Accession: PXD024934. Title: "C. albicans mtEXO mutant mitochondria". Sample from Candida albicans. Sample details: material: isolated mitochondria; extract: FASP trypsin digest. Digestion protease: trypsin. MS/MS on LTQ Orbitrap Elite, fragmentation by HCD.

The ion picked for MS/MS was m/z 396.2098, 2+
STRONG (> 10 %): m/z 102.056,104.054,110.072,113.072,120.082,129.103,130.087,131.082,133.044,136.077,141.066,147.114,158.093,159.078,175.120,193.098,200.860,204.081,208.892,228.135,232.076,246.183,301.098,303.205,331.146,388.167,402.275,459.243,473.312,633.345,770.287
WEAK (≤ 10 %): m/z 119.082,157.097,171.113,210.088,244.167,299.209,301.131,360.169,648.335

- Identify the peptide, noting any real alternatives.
  GTC(+57.02)AVGVK [99%]

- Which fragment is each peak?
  {"129.103": "y1-H2O", "130.087": "y1-NH3", "131.082": "a2", "133.044": "C(cam) immonium", "141.066": "b2-H2O", "147.114": "y1", "157.097": "VG internal", "159.078": "b2", "171.113": "AV internal", "204.081": "C(+57.02)A-CO internal", "228.135": "AVG internal", "232.076": "C(+57.02)A internal", "246.183": "y2", "301.098": "b3-H2O", "303.205": "y3", "331.146": "C(+57.02)AV internal", "388.167": "C(+57.02)AVG internal", "402.275": "y4", "473.312": "y5", "633.345": "y6"}

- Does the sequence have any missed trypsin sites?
  None.

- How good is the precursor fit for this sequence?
  By calculation the m/z is 396.2076, which means an error of +5.5 ppm.

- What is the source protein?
  Proteasome subunit alpha type (PRE6, A0A1D8PSS4), residues 30 to 37.